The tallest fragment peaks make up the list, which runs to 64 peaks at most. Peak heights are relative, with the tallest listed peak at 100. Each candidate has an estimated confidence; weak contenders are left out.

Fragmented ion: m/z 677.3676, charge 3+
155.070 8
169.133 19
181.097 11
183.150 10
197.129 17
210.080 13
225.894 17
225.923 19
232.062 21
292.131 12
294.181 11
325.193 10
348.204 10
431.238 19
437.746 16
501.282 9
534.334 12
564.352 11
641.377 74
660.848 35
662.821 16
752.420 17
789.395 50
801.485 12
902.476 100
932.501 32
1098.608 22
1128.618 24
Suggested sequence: [Gln->pyro-Glu]-QLALEHNIPVYQPLHFK [90%]
Chemical formula: C97H144N24O24
Monoisotopic mass: 2029.0785 Da
Share of listed intensity explained: 62%
Backbone bonds with an ion: 6 of 16
Order taken from the database: Q1-N7, P9-V10, Y11-Q12, P13-L14, F16-K17
Interpreted peaks: {"b8+": 902.476, "y5+": 641.377, "b7+": 789.395, "y7+": 932.501, "y9+": 1128.618, "b10+": 1098.608, "y3+": 431.238, "a2+": 197.129, "y6-NH3+": 752.420, "YQ internal": 292.131, "y2+": 294.181, "PLH internal": 348.204}

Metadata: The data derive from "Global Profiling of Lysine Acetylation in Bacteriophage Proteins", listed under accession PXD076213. The proteins underwent trypsin digestion. These are HCD spectra acquired on Q Exactive HF.